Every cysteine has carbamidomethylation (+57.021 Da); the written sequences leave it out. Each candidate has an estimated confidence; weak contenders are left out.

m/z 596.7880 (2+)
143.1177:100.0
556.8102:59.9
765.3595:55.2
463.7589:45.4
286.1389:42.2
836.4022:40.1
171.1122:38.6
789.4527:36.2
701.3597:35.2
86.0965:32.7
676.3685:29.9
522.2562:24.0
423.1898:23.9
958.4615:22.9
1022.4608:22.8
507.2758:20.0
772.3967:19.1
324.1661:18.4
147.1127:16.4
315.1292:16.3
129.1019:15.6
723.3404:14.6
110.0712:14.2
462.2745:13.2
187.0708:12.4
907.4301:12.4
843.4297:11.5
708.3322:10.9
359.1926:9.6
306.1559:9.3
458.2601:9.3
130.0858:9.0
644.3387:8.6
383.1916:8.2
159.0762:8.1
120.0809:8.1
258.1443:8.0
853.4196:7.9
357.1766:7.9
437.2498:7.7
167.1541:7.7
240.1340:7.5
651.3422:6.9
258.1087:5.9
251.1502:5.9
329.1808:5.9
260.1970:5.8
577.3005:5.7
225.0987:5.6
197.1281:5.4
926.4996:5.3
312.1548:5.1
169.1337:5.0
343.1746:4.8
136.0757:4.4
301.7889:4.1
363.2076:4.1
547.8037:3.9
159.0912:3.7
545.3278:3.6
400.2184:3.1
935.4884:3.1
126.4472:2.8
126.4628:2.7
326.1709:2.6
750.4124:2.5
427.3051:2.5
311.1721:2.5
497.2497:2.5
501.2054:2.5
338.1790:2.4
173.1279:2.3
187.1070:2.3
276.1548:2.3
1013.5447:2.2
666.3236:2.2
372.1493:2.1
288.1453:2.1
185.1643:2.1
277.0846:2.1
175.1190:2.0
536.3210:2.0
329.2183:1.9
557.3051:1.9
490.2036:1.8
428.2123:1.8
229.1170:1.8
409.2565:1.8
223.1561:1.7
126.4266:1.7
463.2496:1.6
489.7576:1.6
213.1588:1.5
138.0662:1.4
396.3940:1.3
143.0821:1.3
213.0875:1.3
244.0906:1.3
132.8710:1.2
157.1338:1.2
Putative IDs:
#1 GIDAAGWVM(+15.99)EK | 99%
Modifications: oxidation on M9; Elemental formula: C52H81N13O17S; Cleavages seen: 9 of 10; From protein: Glycoside hydrolase family 30 protein (SMACR_04400, A0A8S8ZSW8); Location: 494-504; Organism: Sordaria macrospora; Measured neutral mass: 1191.561 Da; Order not shown by the fragments: G1-I2
Peak labels: 86.0965 imm. L/I | 129.1019 y1-H2O+ | 130.0858 y1-NH3+ | 143.0821 internal AA | 143.1177 a2+ | 147.1127 y1+ | 159.0762 internal DA-CO | 159.0912 imm. W | 171.1122 b2+ | 187.0708 internal DA | 229.1170 internal ID | 258.1087 internal DAA | 258.1443 a3+ | 276.1548 y2+ | 277.0846 internal M(+15.99)E | 286.1389 b3+ | 315.1292 internal DAAG | 329.1808 a4+ | 343.1746 internal GWV | 357.1766 b4+ | 359.1926 y3-CH4SO+ | 400.2184 a5+ | 423.1898 y3+ | 428.2123 b5+ | 458.2601 y4-CH4SO+ | 522.2562 y4+ | 644.3387 y5-CH4SO+ | 701.3597 y6-CH4SO+ | 708.3322 y5+ | 765.3595 y6+ | 772.3967 y7-CH4SO+ | 836.4022 y7+ | 843.4297 y8-CH4SO+ | 853.4196 b9-CH4SO+ | 907.4301 y8+ | 958.4615 y9-CH4SO+ | 1022.4608 y9+

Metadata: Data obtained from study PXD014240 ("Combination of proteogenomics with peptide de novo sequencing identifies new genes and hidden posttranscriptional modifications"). Organism: Sordaria macrospora. Sample conditions: strain: R19027 (wild type); genotype: wild type; genome: PRJNA391581; material: mycelium; time: 7 days; medium: BMM liquid medium; method: trypsin digestion, pH 8. The proteins were cleaved with trypsin.